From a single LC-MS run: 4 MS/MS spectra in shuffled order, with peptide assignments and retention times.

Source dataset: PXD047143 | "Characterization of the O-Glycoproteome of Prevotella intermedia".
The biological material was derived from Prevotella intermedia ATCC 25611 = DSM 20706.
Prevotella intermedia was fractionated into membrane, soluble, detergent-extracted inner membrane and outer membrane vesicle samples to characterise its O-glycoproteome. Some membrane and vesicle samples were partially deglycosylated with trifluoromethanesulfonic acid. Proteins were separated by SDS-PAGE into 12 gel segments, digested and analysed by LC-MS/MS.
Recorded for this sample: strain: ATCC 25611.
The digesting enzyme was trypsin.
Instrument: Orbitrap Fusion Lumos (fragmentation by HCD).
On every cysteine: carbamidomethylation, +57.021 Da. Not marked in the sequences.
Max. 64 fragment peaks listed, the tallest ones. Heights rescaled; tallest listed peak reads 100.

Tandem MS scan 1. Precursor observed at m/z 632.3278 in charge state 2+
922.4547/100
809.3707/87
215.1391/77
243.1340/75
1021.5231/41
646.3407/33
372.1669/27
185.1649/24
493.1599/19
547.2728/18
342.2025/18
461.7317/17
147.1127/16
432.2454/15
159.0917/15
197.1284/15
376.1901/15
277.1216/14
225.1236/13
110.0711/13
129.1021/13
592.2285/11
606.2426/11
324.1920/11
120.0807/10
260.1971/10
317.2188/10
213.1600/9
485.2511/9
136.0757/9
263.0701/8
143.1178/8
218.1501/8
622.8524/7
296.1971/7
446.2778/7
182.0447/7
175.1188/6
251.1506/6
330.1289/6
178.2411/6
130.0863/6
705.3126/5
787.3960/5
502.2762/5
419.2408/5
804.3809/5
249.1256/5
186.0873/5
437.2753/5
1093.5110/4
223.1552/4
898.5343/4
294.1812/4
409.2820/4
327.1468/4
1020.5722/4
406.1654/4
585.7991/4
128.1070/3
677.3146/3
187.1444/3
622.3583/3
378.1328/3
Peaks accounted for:
y1 +K 147.1127
y2 +A 218.1501
y3 +V 317.2188
y4 +D 432.2454
y5 +D 547.2728
y6 +V 646.3407
y7 +M(diox) 809.3707
y8 +I 922.4547
y8^2 461.7317
y9 +V 1021.5231
b2 +EL 243.1340
b3 +V 342.2025
y1-H2O 129.1021
y1-NH3 130.0863
b2-H2O 225.1236
b3-H2O 324.1920
b4-H2O 437.2753
a2 215.1391
internal-LV-CO 185.1649
internal-LV 213.1600
internal-IM(diox)-CO 249.1256
internal-IM(diox) 277.1216
internal-VDD 330.1289
internal-VIM(diox) 376.1901
internal-M(diox)VD 378.1328
internal-M(diox)VDD 493.1599
Peptide: ELVIM(diox)VDDVAK
Confidence: highly likely
Eluted at 39.3 min

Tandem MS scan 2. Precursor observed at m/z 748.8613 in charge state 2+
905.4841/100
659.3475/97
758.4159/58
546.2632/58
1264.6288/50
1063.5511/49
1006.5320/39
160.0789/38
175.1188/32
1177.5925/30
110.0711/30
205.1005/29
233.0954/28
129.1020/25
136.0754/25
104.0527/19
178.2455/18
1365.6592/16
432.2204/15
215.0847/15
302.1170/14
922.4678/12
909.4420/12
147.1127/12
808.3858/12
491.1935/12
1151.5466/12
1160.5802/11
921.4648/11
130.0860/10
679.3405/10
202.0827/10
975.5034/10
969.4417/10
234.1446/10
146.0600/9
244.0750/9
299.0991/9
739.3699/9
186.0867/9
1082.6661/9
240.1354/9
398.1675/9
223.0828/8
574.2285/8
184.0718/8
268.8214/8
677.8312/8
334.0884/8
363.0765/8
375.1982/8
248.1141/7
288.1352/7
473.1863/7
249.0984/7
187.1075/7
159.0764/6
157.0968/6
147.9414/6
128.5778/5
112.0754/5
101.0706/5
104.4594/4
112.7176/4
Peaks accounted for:
y1 +R 175.1188
y3 +AE 375.1982
y4 +G 432.2204
y5 +N 546.2632
y6 +I 659.3475
y7 +V 758.4159
y8 +F 905.4841
y9 +T 1006.5320
y10 +G 1063.5511
y11 +N 1177.5925
y12 +S 1264.6288
b2 +MT 233.0954
b5 +SNG 491.1935
y11-NH3 1160.5802
b2-H2O 215.0847
b3-H2O 302.1170
b5-H2O 473.1863
b6-H2O 574.2285
a2 205.1005
internal-GT 159.0764
internal-SN-H2O 184.0718
internal-SN 202.0827
M immonium 104.0527
Peptide: MTSNGTFVINGAER
Confidence: almost certain
Eluted at 31.4 min

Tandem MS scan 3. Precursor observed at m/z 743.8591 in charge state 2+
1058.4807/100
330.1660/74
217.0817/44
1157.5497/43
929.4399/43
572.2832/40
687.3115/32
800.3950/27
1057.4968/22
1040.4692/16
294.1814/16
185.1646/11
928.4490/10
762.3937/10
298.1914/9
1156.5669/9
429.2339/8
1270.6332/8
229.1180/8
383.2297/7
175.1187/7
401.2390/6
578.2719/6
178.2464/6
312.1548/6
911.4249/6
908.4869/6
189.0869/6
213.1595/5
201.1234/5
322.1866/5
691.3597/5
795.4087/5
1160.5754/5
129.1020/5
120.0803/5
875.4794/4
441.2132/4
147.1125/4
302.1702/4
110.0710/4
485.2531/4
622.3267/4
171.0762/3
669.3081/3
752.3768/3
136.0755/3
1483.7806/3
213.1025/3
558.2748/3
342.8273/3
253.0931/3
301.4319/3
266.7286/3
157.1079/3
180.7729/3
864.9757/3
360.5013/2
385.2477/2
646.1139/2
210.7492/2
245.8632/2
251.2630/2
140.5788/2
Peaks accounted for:
y1 +R 175.1187
y2 +F 322.1866
y3 +Y 485.2531
y4 +S 572.2832
y7 +Q(deam)ID 929.4399
y8 +E 1058.4807
y9 +V 1157.5497
y10 +L 1270.6332
b2 +TD 217.0817
b3 +L 330.1660
b4 +V 429.2339
b5 +E 558.2748
b6 +Q(deam) 687.3115
b7 +I 800.3950
y1-H2O 157.1079
y7-H2O 911.4249
y8-H2O 1040.4692
b3-H2O 312.1548
b6-H2O 669.3081
a2 189.0869
a3 302.1702
a4 401.2390
internal-LV-CO 185.1646
internal-DL-CO 201.1234
internal-LV 213.1595
internal-DL 229.1180
F immonium 120.0803
Y immonium 136.0755
Peptide: TDLVEQ(deam)IDSYFR
Confidence: almost certain
Eluted at 55.4 min

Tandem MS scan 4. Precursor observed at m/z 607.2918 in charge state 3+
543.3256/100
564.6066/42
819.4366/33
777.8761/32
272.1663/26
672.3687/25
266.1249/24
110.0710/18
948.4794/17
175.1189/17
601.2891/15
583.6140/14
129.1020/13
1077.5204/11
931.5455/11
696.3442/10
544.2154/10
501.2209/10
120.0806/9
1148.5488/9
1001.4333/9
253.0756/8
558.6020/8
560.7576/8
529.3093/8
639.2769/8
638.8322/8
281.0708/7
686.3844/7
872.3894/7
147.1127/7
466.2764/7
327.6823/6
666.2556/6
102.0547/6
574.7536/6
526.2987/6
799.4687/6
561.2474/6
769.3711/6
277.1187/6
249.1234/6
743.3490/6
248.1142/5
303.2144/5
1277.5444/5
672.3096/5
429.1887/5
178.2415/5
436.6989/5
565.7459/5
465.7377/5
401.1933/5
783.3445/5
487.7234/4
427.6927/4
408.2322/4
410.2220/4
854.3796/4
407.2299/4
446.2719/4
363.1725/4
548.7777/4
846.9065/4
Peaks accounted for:
y1 +R 175.1189
y2 +K 303.2144
y3 +E(me) 446.2719
y4 +P 543.3256
y4^2 272.1663
y5 +E 672.3687
y6 +F 819.4366
y6^2 410.2220
y7 +E 948.4794
y8 +E 1077.5204
y9 +A 1148.5488
y10^2 +K 638.8322
y11^2 +D 696.3442
y12^2 +Y 777.8761
y13^3 +H 564.6066
y14^3 +G 583.6140
b3 +AGH 266.1249
b4 +Y 429.1887
b5 +D 544.2154
b6 +K 672.3096
b7 +A 743.3490
b8 +E 872.3894
b8^2 436.6989
b9 +E 1001.4333
b9^2 501.2209
b10^2 +F 574.7536
b11 +E 1277.5444
b11^2 639.2769
y4-NH3 526.2987
y5-H2O^2 327.6823
y7-H2O^2 465.7377
b3-H2O 248.1142
b7-H2O^2 363.1725
b8-H2O 854.3796
b8-H2O^2 427.6927
b10-H2O^2 565.7459
a4 401.1933
precursor-H2O^3 601.2891
internal-EF-CO 249.1234
internal-EF 277.1187
E immonium 102.0547
H immonium 110.0710
F immonium 120.0806
Peptide: AGHYDKAEEFEPE(me)KR
Confidence: highly likely
Eluted at 22.3 min